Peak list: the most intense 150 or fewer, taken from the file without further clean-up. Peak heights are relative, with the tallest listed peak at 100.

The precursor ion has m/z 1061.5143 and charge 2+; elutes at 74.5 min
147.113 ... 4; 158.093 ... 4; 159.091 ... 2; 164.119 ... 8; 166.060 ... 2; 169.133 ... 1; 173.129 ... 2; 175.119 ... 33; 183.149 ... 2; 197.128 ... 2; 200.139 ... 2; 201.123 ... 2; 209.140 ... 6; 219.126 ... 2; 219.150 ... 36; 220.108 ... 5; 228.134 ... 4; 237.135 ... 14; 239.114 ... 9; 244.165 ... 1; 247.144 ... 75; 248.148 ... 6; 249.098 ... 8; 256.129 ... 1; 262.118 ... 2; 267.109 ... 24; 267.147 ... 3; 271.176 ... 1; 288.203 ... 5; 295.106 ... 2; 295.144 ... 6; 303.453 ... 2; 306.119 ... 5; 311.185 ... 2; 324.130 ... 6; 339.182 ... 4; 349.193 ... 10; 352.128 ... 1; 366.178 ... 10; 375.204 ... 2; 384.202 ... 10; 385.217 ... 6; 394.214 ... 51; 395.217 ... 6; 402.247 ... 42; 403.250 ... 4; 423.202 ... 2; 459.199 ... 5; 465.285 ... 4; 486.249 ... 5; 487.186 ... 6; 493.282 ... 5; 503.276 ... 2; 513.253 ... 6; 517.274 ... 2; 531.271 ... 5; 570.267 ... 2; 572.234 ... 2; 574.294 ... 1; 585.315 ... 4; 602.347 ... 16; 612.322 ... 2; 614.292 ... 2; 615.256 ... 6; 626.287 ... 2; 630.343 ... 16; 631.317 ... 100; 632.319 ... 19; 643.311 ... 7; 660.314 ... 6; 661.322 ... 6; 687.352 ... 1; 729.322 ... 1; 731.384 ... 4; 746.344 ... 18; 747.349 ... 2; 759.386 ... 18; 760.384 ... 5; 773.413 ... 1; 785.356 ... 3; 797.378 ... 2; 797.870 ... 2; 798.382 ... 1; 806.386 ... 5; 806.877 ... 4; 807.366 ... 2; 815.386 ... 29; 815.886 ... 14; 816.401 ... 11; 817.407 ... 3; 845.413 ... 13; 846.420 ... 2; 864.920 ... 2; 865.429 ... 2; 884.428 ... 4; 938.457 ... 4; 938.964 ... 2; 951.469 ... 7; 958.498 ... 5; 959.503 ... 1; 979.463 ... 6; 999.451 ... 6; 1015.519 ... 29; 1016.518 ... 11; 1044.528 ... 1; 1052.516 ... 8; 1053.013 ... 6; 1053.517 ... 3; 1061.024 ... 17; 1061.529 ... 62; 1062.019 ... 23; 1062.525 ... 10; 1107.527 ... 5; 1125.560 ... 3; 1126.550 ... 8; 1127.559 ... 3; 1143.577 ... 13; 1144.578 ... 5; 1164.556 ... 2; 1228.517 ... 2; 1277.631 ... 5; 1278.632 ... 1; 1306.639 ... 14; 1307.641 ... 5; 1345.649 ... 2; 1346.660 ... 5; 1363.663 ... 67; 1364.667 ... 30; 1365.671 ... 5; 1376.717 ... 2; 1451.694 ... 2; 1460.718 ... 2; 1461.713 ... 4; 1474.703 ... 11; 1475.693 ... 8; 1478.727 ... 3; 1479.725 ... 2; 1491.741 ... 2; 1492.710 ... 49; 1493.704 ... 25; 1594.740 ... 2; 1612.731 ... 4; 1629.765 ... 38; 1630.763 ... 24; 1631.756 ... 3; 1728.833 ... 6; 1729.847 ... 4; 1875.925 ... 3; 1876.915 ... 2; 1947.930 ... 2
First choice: VFFVHEGYQGLVDGGDNIR
Est. probability: 0.99
Chemical formula: C96H140N26O29
Mass error: -6.5 ppm
Bonds covered: 17 of 18
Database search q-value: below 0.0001
Organism: Felis catus
Observed mass: 2121.014 Da
Ions assigned:
* 175.119 = y1
* 288.203 = y2
* 402.247 = y3
* 517.274 = y4
* 574.294 = y5
* 631.317 = y6
* 746.344 = y7
* 845.413 = y8
* 958.498 = y9
* 1015.519 = y10
* 1143.577 = y11
* 1306.639 = y12
* 1363.663 = y13
* 1492.710 = y14
* 1629.765 = y15
* 815.386 = y15++
* 1728.833 = y16
* 864.920 = y16++
* 938.457 = y17++
* 247.144 = b2
* 394.214 = b3
* 493.282 = b4
* 630.343 = b5
* 759.386 = b6
* 816.401 = b7
* 979.463 = b8
* 1107.527 = b9
* 1164.556 = b10
* 1277.631 = b11
* 1491.741 = b13
* 1947.930 = b18
* 158.093 = y1-NH3
* 271.176 = y2-NH3
* 385.217 = y3-NH3
* 614.292 = y6-NH3
* 729.322 = y7-NH3
* 1125.560 = y11-H2O
* 1126.550 = y11-NH3
* 1345.649 = y13-H2O
* 1612.731 = y15-NH3
* 806.386 = y15-H2O++
* 806.877 = y15-NH3++
* 1474.703 = b13-NH3
* 219.150 = a2
* 465.285 = a4
* 602.347 = a5
* 731.384 = a6
* 951.469 = a8
* 1052.516 = parent-H2O++
* 1061.529 = parent++
* 200.139 = internal NI-CO
* 209.140 = internal VH-CO
* 228.134 = internal NI
* 237.135 = internal VH
* 239.114 = internal HE-CO
* 249.098 = internal HE-H2O
* 267.109 = internal HE
* 295.144 = internal FF
* 306.119 = internal HEG-H2O
* 324.130 = internal HEG
* 366.178 = internal VHE
* 384.202 = internal FVH
* 423.202 = internal VHEG
* 531.271 = internal FFVH
* 248.148 = b2 13C
* 395.217 = b3 13C
* 403.250 = y3 13C
* 632.319 = y6 13C
* 747.349 = y7 13C
* 760.384 = b6 13C
* 815.886 = y15++ 13C
* 817.407 = b7 13C
* 846.420 = y8 13C
* 865.429 = y16++ 13C
* 938.964 = y17++ 13C
* 959.503 = y9 13C
* 1016.518 = y10 13C
* 1053.013 = parent-H2O++ 13C
* 1053.517 = parent-H2O++ 13C2
* 1127.559 = y11-NH3 13C
* 1144.578 = y11 13C
* 1278.632 = b11 13C
* 1307.641 = y12 13C
* 1364.667 = y13 13C
* 1365.671 = y13 13C2
* 1493.704 = y14 13C
* 1630.763 = y15 13C
* 1631.756 = y15 13C2
* 1729.847 = y16 13C

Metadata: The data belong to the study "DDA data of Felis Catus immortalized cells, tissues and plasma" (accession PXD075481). The material is from Felis catus. Sample details: material: brain tissue; health: healthy. Proteolysis: trypsin. Which instrument and fragmentation? Q Exactive HF and HCD.